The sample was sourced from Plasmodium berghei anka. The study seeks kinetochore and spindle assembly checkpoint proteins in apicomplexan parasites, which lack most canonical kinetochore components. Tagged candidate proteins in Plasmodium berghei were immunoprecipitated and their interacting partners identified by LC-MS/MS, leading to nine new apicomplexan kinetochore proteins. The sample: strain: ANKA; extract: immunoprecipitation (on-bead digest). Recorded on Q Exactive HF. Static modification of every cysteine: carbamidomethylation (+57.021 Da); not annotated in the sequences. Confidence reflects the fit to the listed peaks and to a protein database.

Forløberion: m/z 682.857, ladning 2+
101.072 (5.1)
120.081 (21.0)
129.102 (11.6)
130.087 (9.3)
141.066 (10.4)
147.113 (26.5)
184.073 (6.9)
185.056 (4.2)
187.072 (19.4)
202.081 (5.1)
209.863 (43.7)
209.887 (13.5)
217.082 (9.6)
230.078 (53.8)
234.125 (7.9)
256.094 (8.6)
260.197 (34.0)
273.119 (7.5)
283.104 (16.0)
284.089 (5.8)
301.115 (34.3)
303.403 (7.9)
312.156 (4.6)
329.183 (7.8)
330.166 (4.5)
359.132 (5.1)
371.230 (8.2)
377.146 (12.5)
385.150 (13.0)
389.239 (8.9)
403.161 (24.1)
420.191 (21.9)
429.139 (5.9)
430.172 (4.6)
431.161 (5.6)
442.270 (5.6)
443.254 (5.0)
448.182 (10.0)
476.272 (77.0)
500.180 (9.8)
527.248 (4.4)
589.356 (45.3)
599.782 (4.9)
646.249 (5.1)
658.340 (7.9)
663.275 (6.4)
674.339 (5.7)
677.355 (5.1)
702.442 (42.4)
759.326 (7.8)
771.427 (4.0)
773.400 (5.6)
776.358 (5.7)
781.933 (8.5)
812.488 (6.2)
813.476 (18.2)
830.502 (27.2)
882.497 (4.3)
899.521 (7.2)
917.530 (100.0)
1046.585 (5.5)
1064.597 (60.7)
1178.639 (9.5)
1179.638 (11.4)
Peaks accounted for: y1+ +K at 147.113 | y2+ +L at 260.197 | y3+ +E at 389.239 | y4+ +S at 476.272 | y5+ +I at 589.356 | y6+ +L at 702.442 | y7+ +Q at 830.502 | y8+ +S at 917.530 | y9+ +F at 1064.597 | y10+ +N at 1178.639 | b2+ +AN[Deamidated] at 187.072 | b3+ +N at 301.115 | b4+ +F at 448.182 | b6+ +SQ at 663.275 | b7+ +L at 776.358 | y1-H2O+ at 129.102 | y1-NH3+ at 130.087 | y3-H2O+ at 371.230 | y7-H2O+ at 812.488 | y7-NH3+ at 813.476 | y8-H2O+ at 899.521 | y9-H2O+ at 1046.585 | b3-H2O+ at 283.104 | b3-NH3+ at 284.089 | b4-H2O+ at 430.172 | b4-NH3+ at 431.161 | b6-NH3+ at 646.249 | b7-NH3+ at 759.326 | a3+ at 273.119 | a4+ at 420.191 | precursor-NH3++ at 674.339 | int N[Deamidated]N-CO at 202.081 | int SE at 217.082 | int N[Deamidated]N at 230.078 | int ISE-H2O at 312.156 | int SQL at 329.183 | int ISE at 330.166 | int N[Deamidated]NF at 377.146 | int SQLI at 442.270 | int LISE at 443.254 | Q immonium at 101.072 | F immonium at 120.081 | y10+ M+1 at 1179.638
Proposed peptides:
#1 AN[Deamidated]NFSQLISELK 99%
Modified residues: deamidation on N2
Bonds covered: 10 of 11